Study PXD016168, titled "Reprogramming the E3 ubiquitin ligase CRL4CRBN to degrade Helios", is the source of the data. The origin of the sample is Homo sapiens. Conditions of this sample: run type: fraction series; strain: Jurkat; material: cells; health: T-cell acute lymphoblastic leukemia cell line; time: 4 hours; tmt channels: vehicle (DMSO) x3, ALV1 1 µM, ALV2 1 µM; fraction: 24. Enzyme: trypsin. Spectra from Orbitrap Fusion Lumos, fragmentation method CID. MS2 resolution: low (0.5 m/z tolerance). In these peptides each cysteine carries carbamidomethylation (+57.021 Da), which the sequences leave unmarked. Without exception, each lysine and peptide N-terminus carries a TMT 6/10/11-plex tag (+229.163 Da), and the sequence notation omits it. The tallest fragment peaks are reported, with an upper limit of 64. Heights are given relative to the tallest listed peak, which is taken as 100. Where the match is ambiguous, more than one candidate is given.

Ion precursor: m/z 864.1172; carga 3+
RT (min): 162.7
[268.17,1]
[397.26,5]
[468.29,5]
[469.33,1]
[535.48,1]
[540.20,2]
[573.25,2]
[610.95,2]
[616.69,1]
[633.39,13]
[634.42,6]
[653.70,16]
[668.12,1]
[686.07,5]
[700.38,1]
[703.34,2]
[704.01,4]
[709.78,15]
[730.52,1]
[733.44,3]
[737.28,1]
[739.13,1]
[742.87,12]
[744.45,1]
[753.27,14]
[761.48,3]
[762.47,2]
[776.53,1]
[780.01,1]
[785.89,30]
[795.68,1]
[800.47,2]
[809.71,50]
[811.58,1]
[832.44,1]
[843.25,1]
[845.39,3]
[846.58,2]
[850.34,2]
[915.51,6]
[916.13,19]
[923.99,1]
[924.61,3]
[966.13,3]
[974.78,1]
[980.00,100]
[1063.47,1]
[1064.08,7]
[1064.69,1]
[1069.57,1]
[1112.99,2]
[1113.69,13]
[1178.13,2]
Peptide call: ELEESHDQHAVLVLQPAVEAF
P(correct): 99%
Modifications: only the fixed ones; Elemental formula: C113[13C]4H181N28[15N]O37; Matched intensity: 70%; Bonds covered: 8 of 20; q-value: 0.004; Protein match: E3 ubiquitin-protein ligase HUWE1 (HUWE1, Q7Z6Z7); Position in protein: 3866-3886; Cleavage: one end was not made by the enzyme; Residues the ladder does not order: E1-A10, V13-L14, P16-A17, A20-F21
Matched peaks:
[268.17,1] unassigned
[397.26,5] unassigned
[468.29,5] unassigned
[469.33,1] unassigned
[535.48,1] unassigned
[540.20,2] unassigned
[573.25,2] unassigned
[610.95,2] b14+++
[616.69,1] unassigned
[633.39,13] y6
[634.42,6] y6 iso1
[653.70,16] b15+++
[668.12,1] unassigned
[686.07,5] unassigned
[700.38,1] unassigned
[703.34,2] b10++
[704.01,4] unassigned
[709.78,15] b17+++
[730.52,1] unassigned
[733.44,3] unassigned
[737.28,1] unassigned
[739.13,1] unassigned
[742.87,12] b18+++
[744.45,1] unassigned
[753.27,14] b11++
[761.48,3] unassigned
[762.47,2] unassigned
[776.53,1] unassigned
[780.01,1] unassigned
[785.89,30] b19+++
[795.68,1] unassigned
[800.47,2] unassigned
[809.71,50] b12++
[811.58,1] unassigned
[832.44,1] unassigned
[843.25,1] unassigned
[845.39,3] unassigned
[846.58,2] unassigned
[850.34,2] unassigned
[915.51,6] b14++
[916.13,19] unassigned
[923.99,1] unassigned
[924.61,3] unassigned
[966.13,3] unassigned
[974.78,1] unassigned
[980.00,100] b15++
[1063.47,1] unassigned
[1064.08,7] unassigned
[1064.69,1] unassigned
[1069.57,1] unassigned
[1112.99,2] unassigned
[1113.69,13] unassigned
[1178.13,2] unassigned